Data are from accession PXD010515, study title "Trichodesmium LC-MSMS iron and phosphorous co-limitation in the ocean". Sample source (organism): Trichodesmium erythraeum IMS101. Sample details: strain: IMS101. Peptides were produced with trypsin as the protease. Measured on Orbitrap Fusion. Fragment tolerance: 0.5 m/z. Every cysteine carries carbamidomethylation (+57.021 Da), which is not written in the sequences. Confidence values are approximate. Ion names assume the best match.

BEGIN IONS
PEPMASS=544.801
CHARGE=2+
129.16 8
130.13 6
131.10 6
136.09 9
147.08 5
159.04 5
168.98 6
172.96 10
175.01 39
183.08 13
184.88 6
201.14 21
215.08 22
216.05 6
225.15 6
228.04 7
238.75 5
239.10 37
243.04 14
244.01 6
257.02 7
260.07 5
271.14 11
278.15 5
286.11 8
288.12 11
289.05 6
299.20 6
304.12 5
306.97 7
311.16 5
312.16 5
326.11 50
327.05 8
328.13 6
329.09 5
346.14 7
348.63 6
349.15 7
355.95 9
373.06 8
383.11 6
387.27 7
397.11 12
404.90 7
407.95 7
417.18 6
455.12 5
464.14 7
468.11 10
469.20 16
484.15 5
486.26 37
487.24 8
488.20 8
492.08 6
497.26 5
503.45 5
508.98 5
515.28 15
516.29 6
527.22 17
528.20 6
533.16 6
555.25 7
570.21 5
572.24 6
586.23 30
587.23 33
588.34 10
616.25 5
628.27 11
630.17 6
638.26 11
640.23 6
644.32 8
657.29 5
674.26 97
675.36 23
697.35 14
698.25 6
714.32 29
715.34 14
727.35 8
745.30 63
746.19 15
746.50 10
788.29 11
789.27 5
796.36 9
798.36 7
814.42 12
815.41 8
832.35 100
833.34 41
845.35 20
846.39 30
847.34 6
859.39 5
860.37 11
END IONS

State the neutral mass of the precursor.
Result 1087.587 Da; calc: (m/z − 1.00728) × 2.

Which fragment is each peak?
{"175.01": "y1", "288.12": "y2", "486.26": "y4", "587.23": "y5", "674.26": "y6", "745.30": "y7", "832.35": "y8", "257.02": "b2", "469.20": "y4-NH3", "570.21": "y5-NH3", "657.29": "y6-NH3", "727.35": "y7-H2O", "239.10": "b2-H2O", "326.11": "b3-H2O", "397.11": "b4-H2O", "484.15": "b5-H2O", "487.24": "y4 isotope", "588.34": "y5 isotope", "675.36": "y6 isotope", "746.19": "y7 isotope", "833.34": "y8 isotope"}

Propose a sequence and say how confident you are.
{"(ac)-TISASTPTIR": 0.99}

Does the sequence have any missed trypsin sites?
No site was missed.

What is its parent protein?
Porphobilinogen deaminase (hemC, Q10VY0), residues 2 to 11.

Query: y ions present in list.
y1, y2, y4, y5, y6, y7 and y8.

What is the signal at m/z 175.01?
The signal at m/z 175.01 is annotated y1: the last residue (R), charge 1+.